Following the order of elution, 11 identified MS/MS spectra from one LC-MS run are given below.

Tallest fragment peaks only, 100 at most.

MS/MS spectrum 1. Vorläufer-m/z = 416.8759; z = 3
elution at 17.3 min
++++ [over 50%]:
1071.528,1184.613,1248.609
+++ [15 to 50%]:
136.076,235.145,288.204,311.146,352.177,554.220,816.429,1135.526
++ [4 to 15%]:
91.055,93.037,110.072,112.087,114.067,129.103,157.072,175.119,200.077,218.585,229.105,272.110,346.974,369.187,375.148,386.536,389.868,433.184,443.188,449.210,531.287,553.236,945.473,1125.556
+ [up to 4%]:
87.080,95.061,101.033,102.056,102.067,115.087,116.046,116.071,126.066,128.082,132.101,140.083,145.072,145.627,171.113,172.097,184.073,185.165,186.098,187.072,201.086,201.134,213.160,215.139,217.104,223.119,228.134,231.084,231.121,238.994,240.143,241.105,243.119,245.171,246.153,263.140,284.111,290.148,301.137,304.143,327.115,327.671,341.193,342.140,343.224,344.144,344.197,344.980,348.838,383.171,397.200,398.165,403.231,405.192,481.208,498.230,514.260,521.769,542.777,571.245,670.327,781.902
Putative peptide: M[Oxidation]REERQDRL (0.90)
Modifications: oxidation on M1 | Precursor error: +1.4 ppm | Bonds covered: 7 of 8 | Observed mass: 1247.606 Da | Residues whose order the peaks leave open: M1-R2
Peak identities: 102.056 imm. E, 112.087 imm. R-NH3, 132.101 y1, 240.143 b2-CH4SO, 288.204 y2, 304.143 b2, 344.197 y5 2+, 369.187 b3-CH4SO, 403.231 y3, 405.192 a3, 433.184 b3, 481.208 b7 2+, 498.230 b4-CH4SO, 514.260 y4-NH3, 531.287 y4, 542.777 y8-NH3 2+, 816.429 y6, 945.473 y7, 1248.609 p

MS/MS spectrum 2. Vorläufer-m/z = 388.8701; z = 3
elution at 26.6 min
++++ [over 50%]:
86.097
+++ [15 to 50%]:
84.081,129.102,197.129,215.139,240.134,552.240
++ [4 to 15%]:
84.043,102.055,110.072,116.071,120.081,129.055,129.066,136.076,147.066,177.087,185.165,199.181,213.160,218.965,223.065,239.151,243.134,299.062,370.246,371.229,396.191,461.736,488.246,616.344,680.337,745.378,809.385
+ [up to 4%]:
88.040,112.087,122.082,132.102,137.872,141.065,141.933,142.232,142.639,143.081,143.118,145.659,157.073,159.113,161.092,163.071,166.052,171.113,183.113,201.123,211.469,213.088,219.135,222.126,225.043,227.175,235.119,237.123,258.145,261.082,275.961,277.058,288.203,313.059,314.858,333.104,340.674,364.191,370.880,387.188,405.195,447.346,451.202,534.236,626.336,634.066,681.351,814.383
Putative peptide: EIIEKTREM[Oxidation] (0.99)
Modifications: oxidation on M9 | Precursor error: +2.4 ppm | Bonds covered: 6 of 8 | Observed mass: 1163.588 Da | Residues whose order the peaks leave open: E1-I2, R7-E8
Peak identities: 84.043 imm. E-H2O, 84.081 imm. K-NH3, 86.097 imm. L/I, 102.055 a1, 112.087 imm. R-NH3, 166.052 y1, 215.139 a2, 243.134 b2, 340.674 y5 2+, 371.229 IEK internal, 396.191 y6-H2O 2+, 405.195 y6 2+, 451.202 y3, 461.736 y7 2+, 488.246 y4-CH4SO, 534.236 y4-H2O, 552.240 y4, 616.344 y5-CH4SO, 680.337 y5, 809.385 y6

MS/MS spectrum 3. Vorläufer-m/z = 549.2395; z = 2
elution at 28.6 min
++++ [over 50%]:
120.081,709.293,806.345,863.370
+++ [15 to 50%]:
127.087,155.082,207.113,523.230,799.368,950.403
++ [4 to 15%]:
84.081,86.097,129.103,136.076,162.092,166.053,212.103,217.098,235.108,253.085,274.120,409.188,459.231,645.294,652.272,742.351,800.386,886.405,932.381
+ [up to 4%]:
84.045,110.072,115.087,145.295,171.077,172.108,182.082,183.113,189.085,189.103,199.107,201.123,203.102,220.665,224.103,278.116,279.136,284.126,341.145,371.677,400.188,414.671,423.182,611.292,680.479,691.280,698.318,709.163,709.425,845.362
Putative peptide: FSGPGENRSM[Oxidation] (0.99)
Modifications: oxidation on M10 | Precursor error: +3.4 ppm | Bonds covered: 9 of 9 | Observed mass: 1096.464 Da | Residues whose order the peaks leave open: none
Peak identities: 84.045 imm. E-H2O, 120.081 imm. F, 127.087 GP-CO internal, 155.082 GP internal, 166.053 y1, 189.085 y2-CH4SO, 207.113 a2, 212.103 GPG internal, 217.098 b2-H2O, 235.108 b2, 253.085 y2, 274.120 b3-H2O, 284.126 PGE internal, 341.145 GPGE internal, 409.188 y3, 423.182 y8-H2O 2+, 459.231 y4-CH4SO, 523.230 y4, 645.294 y6-CH4SO, 652.272 y5, 691.280 y6-H2O, 709.293 y6, 742.351 y7-CH4SO, 799.368 y8-CH4SO, 806.345 y7, 845.362 y8-H2O, 863.370 y8, 886.405 y9-CH4SO, 932.381 y9-H2O, 950.403 y9

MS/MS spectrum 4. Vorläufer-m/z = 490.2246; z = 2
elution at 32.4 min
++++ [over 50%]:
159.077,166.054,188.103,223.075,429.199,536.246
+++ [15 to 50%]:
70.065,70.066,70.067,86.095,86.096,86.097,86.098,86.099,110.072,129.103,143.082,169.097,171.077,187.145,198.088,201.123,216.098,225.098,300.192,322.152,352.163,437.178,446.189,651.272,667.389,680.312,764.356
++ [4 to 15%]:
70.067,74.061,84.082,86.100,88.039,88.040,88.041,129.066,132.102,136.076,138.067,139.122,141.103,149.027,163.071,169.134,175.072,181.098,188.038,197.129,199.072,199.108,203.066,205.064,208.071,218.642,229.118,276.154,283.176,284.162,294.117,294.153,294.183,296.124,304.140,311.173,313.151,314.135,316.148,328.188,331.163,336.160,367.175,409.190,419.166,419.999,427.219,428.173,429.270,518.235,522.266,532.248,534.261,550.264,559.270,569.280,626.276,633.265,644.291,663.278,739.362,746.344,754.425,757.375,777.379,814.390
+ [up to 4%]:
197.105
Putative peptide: DSKDPTLGM[Oxidation] (0.99)
Modifications: oxidation on M9 | Precursor error: +1.9 ppm | Bonds covered: 6 of 8 | Observed mass: 978.435 Da | Residues whose order the peaks leave open: D1-S2, P5-T6
Peak identities: 70.065 imm. P, 74.061 imm. T, 84.082 imm. K-NH3, 86.096 imm. L/I, 88.039 a1, 159.077 y2-CH4SO, 166.054 y1, 175.072 a2, 203.066 b2, 205.064 y2-H2O, 223.075 y2, 313.151 b3-H2O, 314.135 b3-NH3, 331.163 b3, 336.160 y3, 427.219 DPTL internal, 428.173 b4-H2O, 446.189 b4, 534.261 y5, 626.276 b6-H2O, 644.291 b6, 739.362 b7-H2O, 757.375 b7, 777.379 y7, 814.390 b8

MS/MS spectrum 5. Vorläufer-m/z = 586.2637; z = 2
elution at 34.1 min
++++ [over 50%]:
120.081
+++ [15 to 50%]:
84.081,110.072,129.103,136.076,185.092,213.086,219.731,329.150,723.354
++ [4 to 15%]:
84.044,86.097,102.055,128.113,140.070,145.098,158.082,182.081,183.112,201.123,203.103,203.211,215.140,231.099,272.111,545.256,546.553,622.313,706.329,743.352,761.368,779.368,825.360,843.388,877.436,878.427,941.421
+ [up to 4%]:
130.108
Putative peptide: ETAM[Oxidation]TRHFY (0.99)
Modifications: oxidation on M4 | Precursor error: +0.0 ppm | Bonds covered: 6 of 8 | Observed mass: 1170.513 Da | Residues whose order the peaks leave open: E1-T2, A3-M4
Peak identities: 84.044 imm. E-H2O, 102.055 a1, 110.072 imm. H, 120.081 imm. F, 136.076 imm. Y, 182.081 y1, 203.103 a2, 213.086 b2-H2O, 231.099 b2, 329.150 y2, 622.313 y4, 706.329 b6, 723.354 y5, 825.360 b7-H2O, 843.388 b7, 877.436 y7-CH4SO, 941.421 y7

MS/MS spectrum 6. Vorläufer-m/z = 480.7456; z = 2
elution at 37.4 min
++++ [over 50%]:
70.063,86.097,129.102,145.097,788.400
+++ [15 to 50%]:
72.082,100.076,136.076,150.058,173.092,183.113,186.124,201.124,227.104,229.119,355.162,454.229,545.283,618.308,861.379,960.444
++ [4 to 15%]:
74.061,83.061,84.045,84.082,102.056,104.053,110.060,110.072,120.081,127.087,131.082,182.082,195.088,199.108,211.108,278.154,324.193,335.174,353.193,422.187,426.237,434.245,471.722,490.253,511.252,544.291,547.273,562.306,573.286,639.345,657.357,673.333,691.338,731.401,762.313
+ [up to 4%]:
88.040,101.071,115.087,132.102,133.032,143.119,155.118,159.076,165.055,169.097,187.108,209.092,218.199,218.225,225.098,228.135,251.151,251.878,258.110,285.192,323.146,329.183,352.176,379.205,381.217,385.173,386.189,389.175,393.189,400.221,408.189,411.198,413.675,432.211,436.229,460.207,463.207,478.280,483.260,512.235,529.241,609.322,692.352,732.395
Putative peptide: ATPEQVGKM (0.99)
Modifications: none | Precursor error: +2.1 ppm | Bonds covered: 7 of 8 | Observed mass: 959.477 Da | Residues whose order the peaks leave open: A1-T2
Peak identities: 70.063 imm. P, 72.082 imm. V, 74.061 imm. T, 84.045 imm. E-H2O, 84.082 imm. K-NH3, 101.071 imm. Q, 102.056 imm. E, 104.053 imm. M, 145.097 a2, 150.058 y1, 173.092 b2, 278.154 y2, 285.192 VGK internal, 335.174 y3, 355.162 PEQ internal, 386.189 y7-NH3 2+, 434.245 y4, 436.229 y8-H2O 2+, 454.229 PEQV internal, 511.252 PEQVG internal, 545.283 y5-NH3, 562.306 y5, 639.345 PEQVGK internal, 673.333 y6-H2O, 691.338 y6, 788.400 y7

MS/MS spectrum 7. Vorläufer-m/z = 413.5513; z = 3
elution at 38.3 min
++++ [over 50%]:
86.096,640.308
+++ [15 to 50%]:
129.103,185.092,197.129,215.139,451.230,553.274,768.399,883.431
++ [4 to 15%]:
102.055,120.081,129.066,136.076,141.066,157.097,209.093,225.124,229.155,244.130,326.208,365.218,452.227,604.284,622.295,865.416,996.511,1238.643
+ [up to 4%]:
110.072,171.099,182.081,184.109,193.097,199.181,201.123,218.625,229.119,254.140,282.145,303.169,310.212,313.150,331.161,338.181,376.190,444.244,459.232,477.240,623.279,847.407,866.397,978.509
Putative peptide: ELIDKSTNRY (0.99)
Modifications: none | Precursor error: +1.5 ppm | Bonds covered: 8 of 9 | Observed mass: 1237.632 Da | Residues whose order the peaks leave open: E1-L2
Peak identities: 86.096 imm. L/I, 102.055 a1, 136.076 imm. Y, 182.081 y1, 201.123 ID-CO internal, 215.139 a2, 225.124 b2-H2O, 229.119 ID internal, 244.130 DK internal, 313.150 DKS-H2O internal, 331.161 DKS internal, 338.181 y2, 376.190 y6-NH3 2+, 444.244 IDKS internal, 451.230 b8 2+, 452.227 y3, 459.232 STNR internal, 553.274 y4, 622.295 y5-H2O, 623.279 y5-NH3, 640.308 y5, 768.399 y6, 865.416 y7-H2O, 866.397 y7-NH3, 883.431 y7, 978.509 y8-H2O, 996.511 y8, 1238.643 p

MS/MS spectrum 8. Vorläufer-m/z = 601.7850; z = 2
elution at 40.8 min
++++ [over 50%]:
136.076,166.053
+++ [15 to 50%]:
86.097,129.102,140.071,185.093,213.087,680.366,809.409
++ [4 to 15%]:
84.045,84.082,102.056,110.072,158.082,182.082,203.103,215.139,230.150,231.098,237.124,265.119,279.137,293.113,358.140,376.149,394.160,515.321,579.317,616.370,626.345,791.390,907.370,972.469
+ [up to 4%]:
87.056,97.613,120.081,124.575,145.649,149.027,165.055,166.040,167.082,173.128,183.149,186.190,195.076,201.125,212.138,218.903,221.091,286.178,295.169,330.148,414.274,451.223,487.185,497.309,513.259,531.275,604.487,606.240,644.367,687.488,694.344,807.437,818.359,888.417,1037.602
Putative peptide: ETYETKTALM[Oxidation] (0.99)
Modifications: oxidation on M10 | Precursor error: +1.5 ppm | Bonds covered: 7 of 9 | Observed mass: 1201.555 Da | Residues whose order the peaks leave open: E1-T2, T7-A8
Peak identities: 84.045 imm. E-H2O, 84.082 imm. K-NH3, 86.097 imm. L/I, 102.056 a1, 136.076 imm. Y, 166.053 y1, 203.103 a2, 212.138 TK-H2O internal, 213.087 b2-H2O, 215.139 y2-CH4SO, 230.150 TK internal, 231.098 b2, 237.124 TY-CO internal, 265.119 TY internal, 279.137 y2, 286.178 y3-CH4SO, 293.113 YE internal, 376.149 b3-H2O, 394.160 b3, 414.274 KTAL internal, 451.223 y4, 515.321 y5-CH4SO, 579.317 y5, 606.240 b5-H2O, 616.370 y6-CH4SO, 680.366 y6, 809.409 y7, 972.469 y8

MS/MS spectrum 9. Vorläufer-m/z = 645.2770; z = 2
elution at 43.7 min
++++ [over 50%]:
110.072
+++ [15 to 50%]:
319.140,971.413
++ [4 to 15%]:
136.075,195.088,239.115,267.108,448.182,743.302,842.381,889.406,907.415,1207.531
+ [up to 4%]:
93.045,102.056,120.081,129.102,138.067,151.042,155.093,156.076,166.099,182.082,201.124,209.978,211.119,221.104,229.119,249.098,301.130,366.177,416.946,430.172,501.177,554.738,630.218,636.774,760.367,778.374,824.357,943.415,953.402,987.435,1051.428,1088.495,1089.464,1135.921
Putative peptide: HTM[Oxidation]DELVEHY (0.99)
Modifications: oxidation on M3 | Precursor error: +0.0 ppm | Bonds covered: 7 of 9 | Observed mass: 1288.539 Da | Residues whose order the peaks leave open: H1-T2, M3-D4
Peak identities: 102.056 imm. E, 110.072 imm. H, 136.075 imm. Y, 182.082 y1, 201.124 VE-CO internal, 211.119 a2, 221.104 b2-H2O, 229.119 VE internal, 239.115 b2, 249.098 EH-H2O internal, 267.108 EH internal, 301.130 y2-H2O, 319.140 y2, 366.177 VEH internal, 430.172 y3-H2O, 448.182 y3, 501.177 b4, 554.738 b9 2+, 630.218 b5, 743.302 b6, 778.374 b7-CH4SO, 824.357 b7-H2O, 907.415 b8-CH4SO, 943.415 a8, 953.402 b8-H2O, 971.413 b8, 987.435 y8-CH4SO, 1088.495 y9-CH4SO

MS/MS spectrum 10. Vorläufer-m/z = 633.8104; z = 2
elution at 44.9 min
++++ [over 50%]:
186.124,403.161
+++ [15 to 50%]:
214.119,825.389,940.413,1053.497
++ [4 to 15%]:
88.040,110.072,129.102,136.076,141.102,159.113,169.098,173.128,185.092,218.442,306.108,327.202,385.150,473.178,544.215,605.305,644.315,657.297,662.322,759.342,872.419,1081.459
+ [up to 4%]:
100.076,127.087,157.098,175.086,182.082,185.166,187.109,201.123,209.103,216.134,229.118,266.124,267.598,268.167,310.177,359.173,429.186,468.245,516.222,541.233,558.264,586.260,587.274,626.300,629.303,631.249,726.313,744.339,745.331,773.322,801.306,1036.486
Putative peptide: NVIDYGHASKY (0.99)
Modifications: none | Precursor error: +1.7 ppm | Bonds covered: 7 of 10 | Observed mass: 1265.606 Da | Residues whose order the peaks leave open: N1-V2, Y5-G6, A8-S9
Peak identities: 88.040 imm. D, 110.072 imm. H, 136.076 imm. Y, 182.082 y1, 186.124 a2, 201.123 ID-CO internal, 209.103 HA internal, 214.119 b2, 216.134 SK internal, 229.118 ID internal, 266.124 GHA internal, 310.177 y2, 327.202 b3, 429.186 YGHA internal, 468.245 y4, 473.178 DYGH internal, 587.274 b5-H2O, 644.315 b6-H2O, 662.322 b6, 825.389 y7, 940.413 y8, 1036.486 y9-NH3, 1053.497 y9

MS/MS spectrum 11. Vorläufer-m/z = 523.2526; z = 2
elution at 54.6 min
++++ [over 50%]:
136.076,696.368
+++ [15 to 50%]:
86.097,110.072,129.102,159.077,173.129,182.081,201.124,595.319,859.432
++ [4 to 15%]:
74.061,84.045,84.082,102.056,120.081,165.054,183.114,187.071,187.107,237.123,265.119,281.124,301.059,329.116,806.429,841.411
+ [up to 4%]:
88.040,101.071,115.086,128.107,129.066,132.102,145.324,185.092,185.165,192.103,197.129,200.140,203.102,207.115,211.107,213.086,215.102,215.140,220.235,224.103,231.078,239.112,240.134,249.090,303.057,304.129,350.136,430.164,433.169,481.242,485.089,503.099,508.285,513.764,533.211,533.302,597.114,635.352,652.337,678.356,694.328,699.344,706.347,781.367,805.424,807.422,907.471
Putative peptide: DAYTSRLGY (0.99)
Modifications: none | Precursor error: +2.9 ppm | Bonds covered: 5 of 8 | Observed mass: 1044.491 Da | Residues whose order the peaks leave open: D1-A2, R6-G8
Peak identities: 74.061 imm. T, 86.097 imm. L/I, 88.040 a1, 136.076 imm. Y, 159.077 a2, 182.081 y1, 187.071 b2, 237.123 YT-CO internal, 265.119 YT internal, 350.136 b3, 433.169 b4-H2O, 508.285 y4, 595.319 y5, 678.356 y6-H2O, 696.368 y6, 841.411 y7-H2O, 859.432 y7

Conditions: The sample was sourced from Homo sapiens. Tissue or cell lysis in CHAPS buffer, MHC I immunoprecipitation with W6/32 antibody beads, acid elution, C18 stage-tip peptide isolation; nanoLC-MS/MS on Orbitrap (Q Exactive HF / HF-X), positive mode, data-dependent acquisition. The sample: extract: MHC class I immunoprecipitated peptides. Peptides analyzed as is, no protease digest.